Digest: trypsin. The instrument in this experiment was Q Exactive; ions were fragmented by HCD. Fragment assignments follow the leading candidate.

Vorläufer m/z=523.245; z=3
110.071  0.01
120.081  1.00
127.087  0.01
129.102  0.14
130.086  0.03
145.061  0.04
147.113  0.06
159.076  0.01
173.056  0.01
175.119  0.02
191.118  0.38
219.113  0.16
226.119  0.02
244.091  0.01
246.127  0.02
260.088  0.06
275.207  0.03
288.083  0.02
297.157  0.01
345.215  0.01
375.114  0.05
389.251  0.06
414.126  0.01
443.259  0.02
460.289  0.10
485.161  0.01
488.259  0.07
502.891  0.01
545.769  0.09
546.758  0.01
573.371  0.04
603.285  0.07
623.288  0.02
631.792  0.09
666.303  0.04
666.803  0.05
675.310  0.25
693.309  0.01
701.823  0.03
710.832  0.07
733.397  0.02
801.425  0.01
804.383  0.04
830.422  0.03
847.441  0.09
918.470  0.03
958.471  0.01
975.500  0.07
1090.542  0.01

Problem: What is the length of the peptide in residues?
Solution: Length: 15 residues.

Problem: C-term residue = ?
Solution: Lysine, symbol K.

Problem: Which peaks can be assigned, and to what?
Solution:
147.113	y1 +K
275.207	y2 +K
389.251	y3 +N
460.289	y4 +A
573.371	y5 +I
733.397	y6 +C(+57.02)
847.441	y7 +N
918.470	y8 +A
975.500	y9 +G
488.259	y9^2
1090.542	y10 +D
545.769	y10^2
603.285	y11^2 +D
631.792	y12^2 +G
675.310	y13^2 +S
710.832	y14^2 +A
219.113	b2 +FA
129.102	y1-H2O
130.086	y1-NH3
443.259	y4-NH3
830.422	y7-NH3
958.471	y9-NH3
623.288	y12-NH3^2
666.303	y13-H2O^2
666.803	y13-NH3^2
701.823	y14-H2O^2
191.118	a2
145.061	int. SG
159.076	int. AS
173.056	int. GD
244.091	int. DGA
260.088	int. SGD
288.083	int. GDD
375.114	int. SGDD
120.081	immonium F

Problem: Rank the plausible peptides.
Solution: FASGDDGANC(+57.02)IANKK
Chance of being right: 99%